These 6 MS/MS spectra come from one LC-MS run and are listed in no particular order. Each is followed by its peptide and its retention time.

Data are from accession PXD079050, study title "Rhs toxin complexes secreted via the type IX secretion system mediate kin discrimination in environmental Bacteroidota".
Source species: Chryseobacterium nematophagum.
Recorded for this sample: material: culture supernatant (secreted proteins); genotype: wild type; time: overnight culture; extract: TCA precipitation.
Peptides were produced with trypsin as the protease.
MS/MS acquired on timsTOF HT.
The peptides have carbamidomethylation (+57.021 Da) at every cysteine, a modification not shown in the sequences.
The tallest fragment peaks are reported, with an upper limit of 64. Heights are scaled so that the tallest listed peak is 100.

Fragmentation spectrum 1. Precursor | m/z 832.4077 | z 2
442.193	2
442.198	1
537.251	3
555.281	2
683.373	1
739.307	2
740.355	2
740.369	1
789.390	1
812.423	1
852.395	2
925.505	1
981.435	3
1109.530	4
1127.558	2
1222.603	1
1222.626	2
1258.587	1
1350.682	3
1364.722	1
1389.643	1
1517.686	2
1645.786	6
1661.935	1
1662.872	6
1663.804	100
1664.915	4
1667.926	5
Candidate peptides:
- SPEQLKELSDMMQK [firm, 99%]
Matched peaks: 537.25 y4+, 739.31 y6+, 852.40 y7+, 981.44 y8+, 1109.53 y9+, 1222.63 y10+, 1350.68 y11+, 740.37 y12++, 442.19 b4+, 555.28 b5+, 683.37 b6+, 812.42 b7+, 925.51 b8+, 1127.56 b10+, 1258.59 b11+, 1389.64 b12+, 1517.69 b13+, 1663.80 precursor+
Retention time: 39.1 min

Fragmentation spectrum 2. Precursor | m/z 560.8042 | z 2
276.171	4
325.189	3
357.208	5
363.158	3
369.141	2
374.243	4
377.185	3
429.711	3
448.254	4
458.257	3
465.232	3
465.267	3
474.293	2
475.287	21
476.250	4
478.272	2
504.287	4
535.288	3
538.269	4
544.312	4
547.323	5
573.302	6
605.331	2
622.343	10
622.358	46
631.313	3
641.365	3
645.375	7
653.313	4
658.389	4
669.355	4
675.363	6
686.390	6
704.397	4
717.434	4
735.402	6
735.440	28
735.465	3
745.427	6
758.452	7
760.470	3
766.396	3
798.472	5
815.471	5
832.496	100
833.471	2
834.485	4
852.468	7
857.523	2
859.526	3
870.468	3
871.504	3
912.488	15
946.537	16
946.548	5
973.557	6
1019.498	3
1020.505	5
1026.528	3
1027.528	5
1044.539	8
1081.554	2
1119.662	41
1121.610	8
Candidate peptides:
- SSNPIFTNLK [firm, 99%]
Matched peaks: 374.24 y3+, 475.29 y4+, 622.36 y5+, 735.44 y6+, 832.50 y7+, 946.54 y8+, 458.26 y4-NH3+, 605.33 y5-NH3+, 717.43 y6-H2O+, 815.47 y7-NH3+, 369.14 b4-NH3+, 325.19 int(NPI), 476.25 int(IFTN), 573.30 int(PIFTN), 686.39 int(PIFTNL)
Retention time: 36.1 min

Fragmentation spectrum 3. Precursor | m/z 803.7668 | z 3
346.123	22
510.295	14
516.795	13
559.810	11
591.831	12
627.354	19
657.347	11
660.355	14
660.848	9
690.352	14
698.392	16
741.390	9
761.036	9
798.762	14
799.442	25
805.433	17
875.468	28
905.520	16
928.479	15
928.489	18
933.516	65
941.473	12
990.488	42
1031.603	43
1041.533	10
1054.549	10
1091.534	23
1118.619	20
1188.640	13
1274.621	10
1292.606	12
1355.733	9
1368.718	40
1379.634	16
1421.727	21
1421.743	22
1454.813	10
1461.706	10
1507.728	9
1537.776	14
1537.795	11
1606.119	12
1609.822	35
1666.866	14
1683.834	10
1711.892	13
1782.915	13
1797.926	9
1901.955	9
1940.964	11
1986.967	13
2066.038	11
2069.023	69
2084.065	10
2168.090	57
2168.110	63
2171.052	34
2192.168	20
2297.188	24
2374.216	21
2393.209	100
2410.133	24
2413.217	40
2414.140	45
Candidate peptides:
- IKGNAQEAEIKADIETALANGPR [firm, 99%]
Matched peaks: 627.35 y6+, 698.39 y7+, 799.44 y8+, 928.49 y9+, 1355.73 y13+, 1797.93 y17+, 2168.09 y21+, 741.39 b7+, 941.47 b9+, 1054.55 b10+, 591.83 b11++, 1368.72 b13+, 1711.89 b16+, 1782.92 b17+, 990.49 y19-NH3++
Retention time: 44.9 min

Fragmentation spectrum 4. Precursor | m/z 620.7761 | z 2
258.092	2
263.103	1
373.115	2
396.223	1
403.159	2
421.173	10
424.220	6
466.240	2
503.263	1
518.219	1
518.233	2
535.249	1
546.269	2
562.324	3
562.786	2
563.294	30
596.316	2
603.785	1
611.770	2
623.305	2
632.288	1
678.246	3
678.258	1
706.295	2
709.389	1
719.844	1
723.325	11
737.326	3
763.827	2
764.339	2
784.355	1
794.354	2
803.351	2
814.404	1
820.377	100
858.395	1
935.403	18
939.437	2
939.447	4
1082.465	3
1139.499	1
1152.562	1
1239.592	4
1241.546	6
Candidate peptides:
- TGFDPCPSGFR [firm, 99%]
Matched peaks: 466.24 y4+, 563.29 y5+, 723.33 y6+, 820.38 y7+, 935.40 y8+, 1082.47 y9+, 1139.50 y10+, 421.17 b4+, 518.22 b5+, 678.26 b6+, 546.27 y5-NH3+, 706.30 y6-NH3+, 803.35 y7-NH3+, 403.16 b4-H2O+, 611.77 precursor-H2O++, 258.09 int(PC), 263.10 int(FD), 373.12 int(DPC)
Retention time: 33.8 min

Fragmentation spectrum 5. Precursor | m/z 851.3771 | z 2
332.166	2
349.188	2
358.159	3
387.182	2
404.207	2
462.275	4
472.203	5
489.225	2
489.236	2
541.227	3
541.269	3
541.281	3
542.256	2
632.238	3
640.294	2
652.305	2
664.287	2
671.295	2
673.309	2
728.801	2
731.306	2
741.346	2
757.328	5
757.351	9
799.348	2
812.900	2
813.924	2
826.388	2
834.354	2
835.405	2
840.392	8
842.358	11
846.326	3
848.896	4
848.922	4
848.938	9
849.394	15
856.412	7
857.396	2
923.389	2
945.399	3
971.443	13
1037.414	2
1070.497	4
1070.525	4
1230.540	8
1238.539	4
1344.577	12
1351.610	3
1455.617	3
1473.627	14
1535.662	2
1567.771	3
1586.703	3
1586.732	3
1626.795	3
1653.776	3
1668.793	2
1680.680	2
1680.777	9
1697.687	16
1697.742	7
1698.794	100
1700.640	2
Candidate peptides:
- DLENCVDVSEHQEK [firm, 99%]
Matched peaks: 404.21 y3+, 541.27 y4+, 757.35 y6+, 856.41 y7+, 971.44 y8+, 1070.50 y9+, 1230.54 y10+, 1344.58 y11+, 1473.63 y12+, 1586.70 y13+, 358.16 b3+, 472.20 b4+, 632.24 b5+, 731.31 b6+, 846.33 b7+, 945.40 b8+, 387.18 y3-NH3+, 652.31 y5-H2O+, 664.29 y11-NH3++, 1455.62 y12-H2O+, 728.80 y12-NH3++, 842.36 precursor-H2O++
Retention time: 27.2 min

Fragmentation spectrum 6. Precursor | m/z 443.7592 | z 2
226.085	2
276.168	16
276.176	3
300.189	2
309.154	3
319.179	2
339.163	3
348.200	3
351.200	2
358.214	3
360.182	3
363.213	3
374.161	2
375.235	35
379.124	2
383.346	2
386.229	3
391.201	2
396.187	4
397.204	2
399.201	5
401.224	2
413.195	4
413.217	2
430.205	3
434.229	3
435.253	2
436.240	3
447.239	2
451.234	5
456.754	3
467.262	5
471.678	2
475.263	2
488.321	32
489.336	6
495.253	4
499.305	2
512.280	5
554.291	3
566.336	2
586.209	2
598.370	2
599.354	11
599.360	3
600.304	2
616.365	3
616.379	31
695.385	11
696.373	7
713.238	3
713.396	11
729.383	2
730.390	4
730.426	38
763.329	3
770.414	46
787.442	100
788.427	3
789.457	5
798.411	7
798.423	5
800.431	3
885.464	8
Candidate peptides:
- VGNQLVTR [firm, 99%]
Matched peaks: 276.17 y2+, 375.24 y3+, 488.32 y4+, 616.38 y5+, 730.43 y6+, 787.44 y7+, 399.20 b4+, 512.28 b5+, 358.21 y3-NH3+, 598.37 y5-H2O+, 599.35 y5-NH3+, 713.40 y6-NH3+, 770.41 y7-NH3+, 495.25 b5-NH3+, 695.39 b7-NH3+, 435.25 precursor-NH3++, 413.22 int(GNQL)
Retention time: 21.5 min